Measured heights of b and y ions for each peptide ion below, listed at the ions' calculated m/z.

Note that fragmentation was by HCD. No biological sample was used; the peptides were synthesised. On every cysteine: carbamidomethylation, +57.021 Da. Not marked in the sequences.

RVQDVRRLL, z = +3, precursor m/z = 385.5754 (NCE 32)
132.102/300 [y1]
256.177/500 [b2]
328.732/10000 [y5 2+]
377.720/100 [b6 2+]
384.235/500 [b3]
386.245/200 [y6 2+]
401.287/300 [y3]
450.275/100 [y7 2+]
499.262/7100 [b4]
499.809/400 [y8 2+]

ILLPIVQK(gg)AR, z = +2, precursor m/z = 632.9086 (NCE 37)
175.119/500 [y1]
227.175/4299 [b2]
246.156/300 [y2]
358.214/100 [y5 2+]
463.283/1801 [y7 2+]
488.294/700 [y3]
519.825/200 [y8 2+]
616.353/1899 [y4]
715.421/4600 [y5]
828.505/1700 [y6]
925.558/10000 [y7]
1038.642/1200 [y8]
1151.726/200 [y9]

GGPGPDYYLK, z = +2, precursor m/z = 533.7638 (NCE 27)
115.050/100 [b2]
147.113/600 [y1]
212.103/300 [b3]
260.197/200 [y2]
269.124/800 [b4]
399.705/400 [y6 2+]
423.260/200 [y3]
476.742/10000 [y8 2+]
505.253/600 [y9 2+]
586.324/400 [y4]
701.350/100 [y5]
798.403/2400 [y6]
855.425/2100 [y7]
920.415/100 [b9]
952.477/300 [y8]

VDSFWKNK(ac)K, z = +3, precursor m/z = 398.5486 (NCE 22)
147.113/100 [y1]
215.103/500 [b2]
317.218/100 [y2]
373.221/300 [y5 2+]
431.261/300 [y3]
446.756/400 [y6 2+]
490.272/3501 [y7 2+]
547.785/10000 [y8 2+]
559.356/200 [y4]
745.436/400 [y5]

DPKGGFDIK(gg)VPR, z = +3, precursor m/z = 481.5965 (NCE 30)
175.119/2000 [y1]
186.124/200 [y3 2+]
213.087/500 [b2]
272.172/8599 [y2]
301.650/900 [b6 2+]
307.193/2400 [y4 2+]
341.182/600 [b3]
359.164/700 [b7 2+]
363.735/3000 [y5 2+]
371.240/9399 [y3]
398.203/200 [b4]
455.225/400 [b5]
494.782/800 [y7 2+]
523.293/300 [y8 2+]
536.775/400 [b9 2+]
602.293/6499 [b6]
613.378/10000 [y4]
615.851/900 [y10 2+]
664.378/300 [y11 2+]
717.320/3701 [b7]
726.462/900 [y5]
830.404/1500 [b8]
841.489/500 [y6]
988.557/200 [y7]

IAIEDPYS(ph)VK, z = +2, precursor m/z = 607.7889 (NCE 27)
147.113/3501 [y1]
185.128/10000 [b2]
246.181/800 [y2]
298.213/2200 [b3]
427.255/1200 [b4]
515.728/2300 [y8 2+]
542.282/1700 [b5]
673.296/6201 [y5]
788.323/4700 [y6]
917.365/2000 [y7]
1030.449/9199 [y8]
1101.486/6201 [y9]

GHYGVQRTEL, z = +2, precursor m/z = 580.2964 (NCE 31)
195.088/10000 [b2]
358.151/2800 [b3]
415.172/500 [b4]
450.228/200 [b8 2+]
514.241/400 [b5]
514.749/1100 [b9 2+]
518.293/400 [y4]
551.786/1100 [y9 2+]
642.299/200 [b6]
646.352/1000 [y5]
745.420/700 [y6]
802.442/5498 [y7]
965.505/7798 [y8]